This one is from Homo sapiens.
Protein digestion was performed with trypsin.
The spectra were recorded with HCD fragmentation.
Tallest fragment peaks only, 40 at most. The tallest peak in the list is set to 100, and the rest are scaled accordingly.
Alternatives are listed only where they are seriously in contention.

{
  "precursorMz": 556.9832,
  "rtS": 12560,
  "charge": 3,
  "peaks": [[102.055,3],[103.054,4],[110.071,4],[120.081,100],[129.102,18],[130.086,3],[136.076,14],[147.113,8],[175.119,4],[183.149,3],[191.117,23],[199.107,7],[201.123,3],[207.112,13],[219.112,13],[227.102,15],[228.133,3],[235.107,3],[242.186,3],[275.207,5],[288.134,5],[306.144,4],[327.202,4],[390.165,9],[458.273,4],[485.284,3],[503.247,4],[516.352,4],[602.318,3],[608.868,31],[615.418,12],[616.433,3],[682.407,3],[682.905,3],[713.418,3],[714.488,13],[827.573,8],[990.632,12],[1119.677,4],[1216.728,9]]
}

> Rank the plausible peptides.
{"FASFPEYLVVQIKK": "secure"}

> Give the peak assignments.
147.113 -> y1; 275.207 -> y2; 516.352 -> y4; 615.418 -> y5; 714.488 -> y6; 827.573 -> y7; 990.632 -> y8; 1119.677 -> y9; 1216.728 -> y10; 608.868 -> y10^2; 682.407 -> y11^2; 219.112 -> b2; 306.144 -> b3; 129.102 -> y1-H2O; 130.086 -> y1-NH3; 288.134 -> b3-H2O; 191.117 -> a2; 199.107 -> int. PE-CO; 207.112 -> int. SF-CO; 227.102 -> int. PE; 228.133 -> int. VQ; 235.107 -> int. SF; 242.186 -> int. IK; 327.202 -> int. VVQ; 390.165 -> int. PEY; 503.247 -> int. PEYL; 602.318 -> int. PEYLV; 102.055 -> imm(E); 120.081 -> imm(F); 136.076 -> imm(Y); 682.905 -> y11^2 isotope

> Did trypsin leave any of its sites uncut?
Missed sites: 1, after K13.

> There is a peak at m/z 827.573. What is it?
The peak at m/z 827.573 is assigned to y7, which represents the last 7 residues (LVVQIKK), charge 1+.

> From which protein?
Ubiquitin carboxyl-terminal hydrolase 13 (USP13, Q92995), residues 574 to 587.

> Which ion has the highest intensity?
m/z 120.081 is due to imm(F), that is, the immonium ion of phenylalanine.